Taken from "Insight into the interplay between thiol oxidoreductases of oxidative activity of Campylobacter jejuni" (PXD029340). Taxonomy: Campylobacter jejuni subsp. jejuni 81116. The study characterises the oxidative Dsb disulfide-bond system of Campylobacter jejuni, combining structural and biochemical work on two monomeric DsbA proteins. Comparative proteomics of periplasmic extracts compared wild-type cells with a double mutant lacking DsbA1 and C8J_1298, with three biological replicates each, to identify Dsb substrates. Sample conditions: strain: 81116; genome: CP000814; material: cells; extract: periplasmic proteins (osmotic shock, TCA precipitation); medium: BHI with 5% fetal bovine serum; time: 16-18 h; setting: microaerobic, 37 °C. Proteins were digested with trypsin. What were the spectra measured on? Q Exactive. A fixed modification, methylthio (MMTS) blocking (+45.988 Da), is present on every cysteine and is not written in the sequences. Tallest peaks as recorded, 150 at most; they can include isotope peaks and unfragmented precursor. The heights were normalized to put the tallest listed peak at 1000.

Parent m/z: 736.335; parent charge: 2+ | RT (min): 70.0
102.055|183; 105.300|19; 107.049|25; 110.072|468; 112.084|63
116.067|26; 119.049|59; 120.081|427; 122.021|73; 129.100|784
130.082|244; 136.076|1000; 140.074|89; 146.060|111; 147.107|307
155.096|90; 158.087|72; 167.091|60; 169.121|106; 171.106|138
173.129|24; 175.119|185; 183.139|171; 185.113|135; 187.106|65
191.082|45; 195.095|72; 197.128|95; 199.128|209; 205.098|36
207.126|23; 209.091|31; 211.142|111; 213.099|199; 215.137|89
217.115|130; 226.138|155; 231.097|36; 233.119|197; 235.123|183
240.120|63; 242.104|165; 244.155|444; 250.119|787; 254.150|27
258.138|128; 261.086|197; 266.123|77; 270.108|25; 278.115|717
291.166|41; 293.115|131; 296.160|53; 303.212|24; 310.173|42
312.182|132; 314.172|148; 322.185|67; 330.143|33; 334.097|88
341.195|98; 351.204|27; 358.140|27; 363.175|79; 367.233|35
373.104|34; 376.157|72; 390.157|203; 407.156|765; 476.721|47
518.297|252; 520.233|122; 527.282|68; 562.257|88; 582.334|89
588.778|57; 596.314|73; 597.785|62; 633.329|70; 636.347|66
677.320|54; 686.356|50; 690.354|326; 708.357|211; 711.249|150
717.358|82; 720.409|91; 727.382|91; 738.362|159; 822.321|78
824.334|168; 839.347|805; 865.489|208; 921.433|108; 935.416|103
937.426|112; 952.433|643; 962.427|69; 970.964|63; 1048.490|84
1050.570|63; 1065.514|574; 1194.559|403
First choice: NYELLCGDNTRK
Posterior probability: 0.99
PTMs: only the fixed ones
Elemental formula: C60H98N18O21S2
Theoretical neutral mass: 1470.6595 Da
Share of listed intensity explained: 44%
Backbone bonds with an ion: 8 of 11
Observed mass: 1470.655 Da
Assigned peaks: 303.21: y(2); 518.30: y(4); 690.35: y(6); 952.43: y(8); 476.72: y(8) 2+; 1065.51: y(9); 1194.56: y(10); 597.79: y(10) 2+; 278.12: b(2); 407.16: b(3); 520.23: b(4); 633.33: b(5); 839.35: b(7); 935.42: y(8)-NH3; 1048.49: y(9)-NH3; 588.78: y(10)-H2O 2+; 261.09: b(2)-NH3; 822.32: b(7)-NH3; 250.12: a(2); 293.12: int(YE); 102.06: E immonium; 136.08: Y immonium